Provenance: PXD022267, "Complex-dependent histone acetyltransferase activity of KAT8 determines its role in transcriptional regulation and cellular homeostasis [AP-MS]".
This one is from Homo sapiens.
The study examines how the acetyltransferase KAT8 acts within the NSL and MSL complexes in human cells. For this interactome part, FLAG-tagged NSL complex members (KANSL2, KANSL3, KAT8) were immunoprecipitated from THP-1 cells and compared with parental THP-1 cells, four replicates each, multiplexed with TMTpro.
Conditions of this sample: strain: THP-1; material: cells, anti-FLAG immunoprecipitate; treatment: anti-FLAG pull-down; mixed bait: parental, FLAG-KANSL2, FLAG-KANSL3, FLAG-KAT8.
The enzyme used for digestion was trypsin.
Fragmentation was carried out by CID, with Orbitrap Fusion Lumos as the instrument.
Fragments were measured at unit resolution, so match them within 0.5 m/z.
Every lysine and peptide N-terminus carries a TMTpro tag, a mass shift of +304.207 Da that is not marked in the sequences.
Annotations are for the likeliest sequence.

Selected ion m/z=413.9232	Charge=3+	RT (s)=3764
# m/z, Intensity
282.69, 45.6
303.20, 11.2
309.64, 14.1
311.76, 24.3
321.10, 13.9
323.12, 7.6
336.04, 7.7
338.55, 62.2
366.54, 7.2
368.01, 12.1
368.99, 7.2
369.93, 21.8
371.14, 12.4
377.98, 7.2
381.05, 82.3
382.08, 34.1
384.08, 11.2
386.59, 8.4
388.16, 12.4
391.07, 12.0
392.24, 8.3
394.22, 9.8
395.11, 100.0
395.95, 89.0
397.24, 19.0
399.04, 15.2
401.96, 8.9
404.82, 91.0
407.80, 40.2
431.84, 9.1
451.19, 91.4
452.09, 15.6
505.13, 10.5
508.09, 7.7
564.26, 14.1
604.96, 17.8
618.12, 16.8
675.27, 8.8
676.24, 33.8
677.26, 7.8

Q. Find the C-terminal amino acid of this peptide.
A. It is lysine (K).

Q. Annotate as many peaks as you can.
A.
451.19	y1
311.76	y4^2
505.13	b2
675.27	b4
338.55	b4^2
395.11	b6^2
452.09	y1 M+1

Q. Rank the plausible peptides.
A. EALGGGK
Confidence in the match: strong
Could also be: -

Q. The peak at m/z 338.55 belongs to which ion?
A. Ion b4^2 is the peak at m/z 338.55: the first 4 residues (EALG), charge 2+.

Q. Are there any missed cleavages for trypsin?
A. None present.

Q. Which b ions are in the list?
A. b2, b4 and b6.